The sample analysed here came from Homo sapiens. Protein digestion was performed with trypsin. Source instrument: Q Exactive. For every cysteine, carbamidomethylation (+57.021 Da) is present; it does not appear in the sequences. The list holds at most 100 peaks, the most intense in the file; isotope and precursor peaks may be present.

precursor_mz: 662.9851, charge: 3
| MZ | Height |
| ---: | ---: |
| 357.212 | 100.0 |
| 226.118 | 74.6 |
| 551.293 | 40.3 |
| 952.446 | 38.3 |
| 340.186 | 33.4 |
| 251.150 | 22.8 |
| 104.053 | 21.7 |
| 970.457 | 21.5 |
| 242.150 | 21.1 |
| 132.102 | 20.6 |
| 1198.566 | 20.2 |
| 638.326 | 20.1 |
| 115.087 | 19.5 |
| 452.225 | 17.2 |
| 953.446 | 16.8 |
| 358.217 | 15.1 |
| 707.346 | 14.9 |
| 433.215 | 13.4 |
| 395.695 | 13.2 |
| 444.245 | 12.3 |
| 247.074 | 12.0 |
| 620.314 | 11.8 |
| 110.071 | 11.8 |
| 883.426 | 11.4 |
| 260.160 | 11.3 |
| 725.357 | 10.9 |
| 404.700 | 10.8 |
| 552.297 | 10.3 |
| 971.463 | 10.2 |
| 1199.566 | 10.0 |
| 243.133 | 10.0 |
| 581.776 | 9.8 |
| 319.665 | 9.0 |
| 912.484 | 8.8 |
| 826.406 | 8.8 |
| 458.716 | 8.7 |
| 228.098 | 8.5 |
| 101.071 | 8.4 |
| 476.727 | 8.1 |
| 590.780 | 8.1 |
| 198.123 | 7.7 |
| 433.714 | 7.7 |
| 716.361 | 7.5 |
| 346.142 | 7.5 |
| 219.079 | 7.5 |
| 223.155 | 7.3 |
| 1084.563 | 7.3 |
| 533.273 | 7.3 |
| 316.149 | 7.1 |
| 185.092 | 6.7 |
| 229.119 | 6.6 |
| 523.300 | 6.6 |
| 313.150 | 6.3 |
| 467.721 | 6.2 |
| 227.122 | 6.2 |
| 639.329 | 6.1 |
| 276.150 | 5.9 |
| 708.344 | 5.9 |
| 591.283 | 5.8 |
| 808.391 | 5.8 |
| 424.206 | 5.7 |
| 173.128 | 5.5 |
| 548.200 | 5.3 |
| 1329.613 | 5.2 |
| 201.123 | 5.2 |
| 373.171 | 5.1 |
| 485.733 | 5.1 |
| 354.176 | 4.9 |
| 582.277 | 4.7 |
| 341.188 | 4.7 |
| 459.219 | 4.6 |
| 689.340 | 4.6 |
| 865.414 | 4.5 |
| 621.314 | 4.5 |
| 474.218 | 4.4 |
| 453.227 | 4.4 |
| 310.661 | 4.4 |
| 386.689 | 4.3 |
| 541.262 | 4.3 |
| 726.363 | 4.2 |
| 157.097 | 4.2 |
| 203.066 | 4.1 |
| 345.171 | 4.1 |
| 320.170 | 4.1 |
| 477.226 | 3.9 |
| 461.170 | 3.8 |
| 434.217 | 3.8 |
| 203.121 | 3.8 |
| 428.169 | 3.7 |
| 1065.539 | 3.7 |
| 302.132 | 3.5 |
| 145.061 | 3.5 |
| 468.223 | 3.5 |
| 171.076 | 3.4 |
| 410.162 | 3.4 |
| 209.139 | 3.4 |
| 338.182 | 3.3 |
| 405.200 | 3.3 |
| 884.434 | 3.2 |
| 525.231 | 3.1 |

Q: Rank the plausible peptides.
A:
1. HLSNVSSTGSIDMVDSPQL - 99%

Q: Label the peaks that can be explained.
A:
  132.102 y(1)
  260.160 y(2)
  357.212 y(3)
  444.245 y(4)
  251.150 b(2)
  338.182 b(3)
  452.225 b(4)
  551.293 b(5)
  276.150 b(5)++
  638.326 b(6)
  319.665 b(6)++
  725.357 b(7)
  826.406 b(8)
  883.426 b(9)
  970.457 b(10)
  485.733 b(10)++
  1198.566 b(12)
  1329.613 b(13)
  242.150 y(2)-H2O
  243.133 y(2)-NH3
  340.186 y(3)-NH3
  541.262 y(5)-H2O
  620.314 b(6)-H2O
  310.661 b(6)-H2O++
  707.346 b(7)-H2O
  354.176 b(7)-H2O++
  808.391 b(8)-H2O
  404.700 b(8)-H2O++
  865.414 b(9)-H2O
  433.215 b(9)-H2O++
  952.446 b(10)-H2O
  476.727 b(10)-H2O++
  1065.539 b(11)-H2O
  590.780 b(12)-H2O++
  223.155 a(2)
  523.300 a(5)
  145.061 internal GS
  157.097 internal SP-CO
  173.128 internal LS-CO
  185.092 internal SP
  198.123 internal PQ-CO
  201.123 internal LS
  203.066 internal DS
  219.079 internal DM-CO
  226.118 internal PQ
  229.119 internal ID
  247.074 internal DM
  302.132 internal VDS
  313.150 internal SPQ
  316.149 internal SID
  346.142 internal DMV
  373.171 internal GSID
  461.170 internal DMVD
  101.071 imm. Q
  104.053 imm. M
  110.071 imm. H
  227.122 internal PQ M+1
  320.170 b(6)++ M+1
  341.188 y(3)-NH3 M+1
  358.217 y(3) M+1
  405.200 b(8)-H2O++ M+1
  433.714 b(9)-H2O++ M+1
  434.217 b(9)-H2O++ M+2
  453.227 b(4) M+1
  477.226 b(10)-H2O++ M+1
  552.297 b(5) M+1
  591.283 b(12)-H2O++ M+1
  621.314 b(6)-H2O M+1
  639.329 b(6) M+1
  708.344 b(7)-H2O M+1
  726.363 b(7) M+1
  884.434 b(9) M+1
  953.446 b(10)-H2O M+1
  971.463 b(10) M+1
  1199.566 b(12) M+1

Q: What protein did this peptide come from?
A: Microtubule-associated protein tau (MAPT, P10636), residues 724 to 742.